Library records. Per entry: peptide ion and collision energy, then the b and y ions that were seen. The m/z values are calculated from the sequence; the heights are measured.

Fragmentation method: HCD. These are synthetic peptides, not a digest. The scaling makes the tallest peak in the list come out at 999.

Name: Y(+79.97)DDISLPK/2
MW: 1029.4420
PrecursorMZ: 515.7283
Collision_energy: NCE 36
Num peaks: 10
147.113 140 y1
244.166 999 y2
357.250 60 y3
359.064 130 b2
444.282 140 y4
474.091 50 b3
557.366 50 y5
672.393 100 y6
674.207 10 b5
787.420 60 y7

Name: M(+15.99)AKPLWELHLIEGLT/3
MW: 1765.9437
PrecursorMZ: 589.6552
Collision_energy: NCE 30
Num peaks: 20
120.066 999 y1
219.080 100 b2
233.150 30 y2
347.175 80 b3
372.199 10 b6++
436.720 20 b7++
493.262 40 b8++
557.312 30 b5
561.792 709 b9++
618.334 669 b10++
674.876 280 b11++
739.397 200 b12++
743.391 20 b6
767.908 759 b13++
810.461 120 y14++
824.450 80 b14++
872.433 50 b7
985.518 110 b8
1122.576 30 b9
1235.661 20 b10

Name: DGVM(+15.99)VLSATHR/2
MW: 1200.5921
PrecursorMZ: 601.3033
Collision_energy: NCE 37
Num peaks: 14
173.056 100 b2
175.119 350 y1
272.124 589 b3
312.178 110 y2
342.693 20 y6++
413.226 120 y3
419.159 400 b4
465.745 40 y8++
484.263 210 y4
518.228 50 b5
571.295 909 y5
684.379 999 y6
783.447 549 y7
930.483 90 y8

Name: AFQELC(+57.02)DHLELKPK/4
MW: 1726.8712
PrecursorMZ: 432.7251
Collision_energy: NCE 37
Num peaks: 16
147.113 190 y1
219.113 110 b2
243.176 20 y4++
244.166 999 y2
347.171 30 b3
372.261 100 y3
432.769 130 y7++
476.214 10 b4
485.345 70 y4
490.282 60 y8++
570.298 160 y9++
614.387 100 y5
626.840 40 y10++
727.471 80 y6
864.530 20 y7
979.557 10 y8

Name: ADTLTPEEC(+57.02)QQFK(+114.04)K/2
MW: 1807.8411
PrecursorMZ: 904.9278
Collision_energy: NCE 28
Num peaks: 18
147.113 30 y1
187.071 10 b2
288.119 210 b3
389.251 50 y2
401.203 80 b4
502.251 180 b5
536.319 50 y3
654.306 370 y9++
664.378 30 y4
704.830 150 y10++
761.372 10 y11++
792.436 20 y5
811.896 20 y12++
952.467 70 y6
1081.510 70 y7
1210.552 50 y8
1307.605 999 y9
1408.653 170 y10

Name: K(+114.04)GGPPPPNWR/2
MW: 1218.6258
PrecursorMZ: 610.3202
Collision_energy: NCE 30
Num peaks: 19
175.119 230 y1
300.167 400 b2
335.177 70 y5++
357.188 559 b3
361.198 80 y2
383.703 120 y6++
432.230 809 y7++
454.241 240 b4
460.741 30 y8++
551.294 270 b5
572.294 270 y4
648.346 80 b6
669.347 769 y5
766.399 999 y6
859.442 60 b8
863.452 869 y7
920.474 979 y8
977.495 490 y9
1045.521 60 b9